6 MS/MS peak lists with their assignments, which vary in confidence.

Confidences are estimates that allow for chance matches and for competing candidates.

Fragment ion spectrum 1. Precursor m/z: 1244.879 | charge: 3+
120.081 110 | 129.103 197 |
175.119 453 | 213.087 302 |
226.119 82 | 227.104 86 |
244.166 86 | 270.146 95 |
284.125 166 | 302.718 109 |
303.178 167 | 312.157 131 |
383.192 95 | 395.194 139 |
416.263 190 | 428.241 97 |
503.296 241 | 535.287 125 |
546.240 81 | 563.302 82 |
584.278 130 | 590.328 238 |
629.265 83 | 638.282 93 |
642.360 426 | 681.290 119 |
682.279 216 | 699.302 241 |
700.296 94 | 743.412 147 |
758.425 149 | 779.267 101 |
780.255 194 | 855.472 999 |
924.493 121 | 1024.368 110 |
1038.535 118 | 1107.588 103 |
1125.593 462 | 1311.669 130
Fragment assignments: nothing assigned
ID: no peptide assigned
Observed mass: 3731.615 Da

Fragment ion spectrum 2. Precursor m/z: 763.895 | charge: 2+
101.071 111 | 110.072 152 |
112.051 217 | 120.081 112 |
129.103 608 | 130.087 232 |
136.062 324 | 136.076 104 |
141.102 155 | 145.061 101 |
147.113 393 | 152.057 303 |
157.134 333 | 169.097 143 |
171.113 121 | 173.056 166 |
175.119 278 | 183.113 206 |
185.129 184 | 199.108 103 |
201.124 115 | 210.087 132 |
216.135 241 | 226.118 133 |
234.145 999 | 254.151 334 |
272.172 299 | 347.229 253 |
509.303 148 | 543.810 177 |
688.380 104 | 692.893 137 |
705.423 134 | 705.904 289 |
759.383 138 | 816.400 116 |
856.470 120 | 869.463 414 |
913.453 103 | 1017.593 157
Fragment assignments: nothing assigned
ID: unidentified
Observed mass: 1525.775 Da

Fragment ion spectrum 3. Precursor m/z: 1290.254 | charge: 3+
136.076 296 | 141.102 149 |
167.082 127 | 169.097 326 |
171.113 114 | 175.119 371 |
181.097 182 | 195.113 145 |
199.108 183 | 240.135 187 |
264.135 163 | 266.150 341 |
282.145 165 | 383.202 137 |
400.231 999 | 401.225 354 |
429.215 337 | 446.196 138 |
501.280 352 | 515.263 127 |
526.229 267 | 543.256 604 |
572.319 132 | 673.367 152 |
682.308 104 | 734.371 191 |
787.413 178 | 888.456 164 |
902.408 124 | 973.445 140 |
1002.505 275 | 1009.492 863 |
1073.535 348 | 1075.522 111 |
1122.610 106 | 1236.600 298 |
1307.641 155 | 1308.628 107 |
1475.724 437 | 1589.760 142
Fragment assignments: nothing assigned
ID: unassigned
Observed mass: 3867.740 Da

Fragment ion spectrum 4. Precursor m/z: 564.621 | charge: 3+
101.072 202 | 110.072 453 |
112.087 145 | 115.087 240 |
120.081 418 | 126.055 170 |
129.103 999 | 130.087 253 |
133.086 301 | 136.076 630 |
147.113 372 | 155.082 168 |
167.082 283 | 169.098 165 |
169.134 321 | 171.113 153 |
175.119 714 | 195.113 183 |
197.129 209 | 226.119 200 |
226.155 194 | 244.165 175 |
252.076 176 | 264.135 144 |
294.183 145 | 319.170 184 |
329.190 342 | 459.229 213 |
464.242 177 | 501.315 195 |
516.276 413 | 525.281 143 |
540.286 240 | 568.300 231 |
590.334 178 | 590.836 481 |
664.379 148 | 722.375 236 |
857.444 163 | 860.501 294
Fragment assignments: nothing assigned
ID: no confident match
Observed mass: 1690.841 Da

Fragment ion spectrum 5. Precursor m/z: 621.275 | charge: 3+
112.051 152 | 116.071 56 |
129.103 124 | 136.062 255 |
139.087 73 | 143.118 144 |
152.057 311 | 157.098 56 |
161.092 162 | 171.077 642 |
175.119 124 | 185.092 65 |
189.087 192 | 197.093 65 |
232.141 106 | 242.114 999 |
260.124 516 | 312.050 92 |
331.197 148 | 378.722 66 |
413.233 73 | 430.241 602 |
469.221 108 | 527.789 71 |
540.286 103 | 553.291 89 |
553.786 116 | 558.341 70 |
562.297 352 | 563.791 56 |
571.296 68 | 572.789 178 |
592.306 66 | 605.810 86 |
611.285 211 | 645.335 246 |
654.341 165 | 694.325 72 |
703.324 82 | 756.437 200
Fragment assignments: 157.10 is internal PS-CO, 161.09 is a2, 171.08 is b2-H2O, 175.12 is y1, 185.09 is internal PS, 189.09 is b2, 242.11 is b3-H2O, 260.12 is b3, 378.72 is y7^2, 413.23 is y8-H3PO4^2, 430.24 is y4, 527.79 is y11-H3PO4^2, 558.34 is y5, 611.29 is y12-H3PO4^2, 703.32 is y14-H3PO4^2, 756.44 is y7
ID: TSAVPSS[+79.9663]TGAS[+79.9663]PTKPSAR, 0.60; else TSAVPS[+79.9663]STGAS[+79.9663]PTKPSAR, 0.20; else TSAVPSST[+79.9663]GAS[+79.9663]PTKPSAR, 0.10
Observed mass: 1860.803 Da

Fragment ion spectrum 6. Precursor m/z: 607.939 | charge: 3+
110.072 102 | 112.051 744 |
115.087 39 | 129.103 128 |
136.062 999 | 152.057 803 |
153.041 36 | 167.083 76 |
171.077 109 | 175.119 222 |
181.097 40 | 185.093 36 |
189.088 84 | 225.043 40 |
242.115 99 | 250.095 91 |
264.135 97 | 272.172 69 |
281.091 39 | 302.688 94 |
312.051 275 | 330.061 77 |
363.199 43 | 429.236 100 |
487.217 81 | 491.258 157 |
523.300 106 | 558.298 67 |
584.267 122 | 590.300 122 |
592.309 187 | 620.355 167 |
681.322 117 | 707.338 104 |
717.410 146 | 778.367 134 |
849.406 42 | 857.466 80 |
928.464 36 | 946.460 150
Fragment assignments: 171.08 is b2-H2O, 175.12 is y1, 189.09 is b2, 363.20 is y3, 487.22 is b5-H3PO4, 491.26 is y5, 584.27 is b6-H3PO4, 592.31 is y6, 681.32 is b7-H3PO4, 707.34 is y7, 778.37 is y8, 849.41 is y9, 946.46 is y10
ID: TSTNT[+79.9663]PPPPAADTGASTR, 0.85; else TST[+79.9663]NTPPPPAADTGASTR, 0.05
Observed mass: 1820.795 Da

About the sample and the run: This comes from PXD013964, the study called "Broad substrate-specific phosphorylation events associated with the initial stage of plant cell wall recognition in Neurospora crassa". The sample under study is from Neurospora crassa. Tandem mass spectra were obtained on Q Exactive.